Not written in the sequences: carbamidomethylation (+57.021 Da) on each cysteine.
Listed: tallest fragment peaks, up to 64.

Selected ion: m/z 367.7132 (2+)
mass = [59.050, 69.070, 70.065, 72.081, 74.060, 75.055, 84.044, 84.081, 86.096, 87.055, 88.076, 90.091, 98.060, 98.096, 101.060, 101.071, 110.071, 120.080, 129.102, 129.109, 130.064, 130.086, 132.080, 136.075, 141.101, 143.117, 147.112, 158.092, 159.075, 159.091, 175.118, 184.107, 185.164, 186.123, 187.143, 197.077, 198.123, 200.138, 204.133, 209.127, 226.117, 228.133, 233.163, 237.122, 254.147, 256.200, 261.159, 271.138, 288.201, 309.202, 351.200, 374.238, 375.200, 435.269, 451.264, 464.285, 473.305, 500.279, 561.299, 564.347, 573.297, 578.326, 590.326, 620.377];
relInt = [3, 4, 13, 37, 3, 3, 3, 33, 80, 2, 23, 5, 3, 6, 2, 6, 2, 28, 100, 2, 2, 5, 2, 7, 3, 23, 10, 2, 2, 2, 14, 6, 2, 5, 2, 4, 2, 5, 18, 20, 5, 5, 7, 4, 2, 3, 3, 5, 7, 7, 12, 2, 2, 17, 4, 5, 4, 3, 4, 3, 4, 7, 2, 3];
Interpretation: no peptide assigned
Measured neutral mass: 733.412 Da

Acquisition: Experimental condition: material: lung. The proteins had been digested by trypsin. Fragmentation type: HCD.